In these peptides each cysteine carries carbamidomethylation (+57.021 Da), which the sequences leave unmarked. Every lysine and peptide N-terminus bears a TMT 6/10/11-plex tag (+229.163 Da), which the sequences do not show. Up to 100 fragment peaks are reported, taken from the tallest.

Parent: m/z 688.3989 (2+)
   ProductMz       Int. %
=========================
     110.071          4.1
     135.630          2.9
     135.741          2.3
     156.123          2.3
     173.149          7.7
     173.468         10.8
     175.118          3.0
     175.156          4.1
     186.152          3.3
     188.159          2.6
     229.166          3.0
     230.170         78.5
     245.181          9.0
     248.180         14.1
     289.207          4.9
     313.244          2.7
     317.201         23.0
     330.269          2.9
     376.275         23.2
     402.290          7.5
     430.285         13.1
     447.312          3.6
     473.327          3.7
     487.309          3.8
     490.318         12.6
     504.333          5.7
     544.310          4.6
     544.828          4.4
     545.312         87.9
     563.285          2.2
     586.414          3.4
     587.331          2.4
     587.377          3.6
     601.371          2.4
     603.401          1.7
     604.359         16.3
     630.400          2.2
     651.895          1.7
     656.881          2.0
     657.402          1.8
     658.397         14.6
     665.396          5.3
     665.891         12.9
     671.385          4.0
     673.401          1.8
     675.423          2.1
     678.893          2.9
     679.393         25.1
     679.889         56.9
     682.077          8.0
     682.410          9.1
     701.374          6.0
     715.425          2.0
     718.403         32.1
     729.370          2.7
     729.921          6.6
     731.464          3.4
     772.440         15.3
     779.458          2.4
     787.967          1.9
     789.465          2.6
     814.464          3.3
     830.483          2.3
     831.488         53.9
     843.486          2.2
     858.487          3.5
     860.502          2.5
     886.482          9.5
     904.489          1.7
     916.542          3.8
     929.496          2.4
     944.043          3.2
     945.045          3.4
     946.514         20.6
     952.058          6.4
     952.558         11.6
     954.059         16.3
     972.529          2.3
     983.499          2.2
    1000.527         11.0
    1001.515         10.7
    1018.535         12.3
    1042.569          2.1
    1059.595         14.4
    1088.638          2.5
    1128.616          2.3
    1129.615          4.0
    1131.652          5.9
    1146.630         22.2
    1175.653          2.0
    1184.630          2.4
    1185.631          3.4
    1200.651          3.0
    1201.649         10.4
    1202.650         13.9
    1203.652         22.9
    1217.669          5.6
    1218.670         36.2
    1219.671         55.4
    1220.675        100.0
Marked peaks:
376.275,y1 +K
490.318,y2 +N
604.359,y3 +N
718.403,y4 +N
831.488,y5 +I
946.514,y6 +D
1059.595,y7 +L
317.201,b1 +S
430.285,b2 +L
545.312,b3 +D
658.397,b4 +I
772.440,b5 +N
886.482,b6 +N
1000.527,b7 +N
587.331,y3-NH3
701.374,y4-NH3
814.464,y5-NH3
929.496,y6-NH3
1042.569,y7-NH3
983.499,b7-NH3
289.207,a1
402.290,a2
630.400,a4
858.487,a6
972.529,a7
679.393,precursor-H2O²⁺
679.889,precursor-NH3²⁺
230.170,tag ion
Peptide call: SLDINNNK
Match confidence: 0.99
PTMs: only the fixed ones
Formula: C53[13C]8H104N14[15N]2O19
Calculated mass: 1374.7873 Da
Explained intensity: 50%
Cleavages seen: 7 of 7
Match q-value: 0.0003
Observed mass: 1374.783 Da
Stretches of unproven order: none

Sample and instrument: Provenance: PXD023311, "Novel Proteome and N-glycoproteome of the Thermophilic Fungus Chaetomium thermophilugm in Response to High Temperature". Organism(s): Thermochaetoides thermophila. Experimental condition: strain: CGMCC 3.17990; material: mycelium; medium: CCM medium; time: 3 days growth; temperature: 30, 50 and 55 °C mixed in one TMT set; fraction: 4. The proteins underwent trypsin digestion. Data were collected with HCD fragmentation on Q Exactive Plus.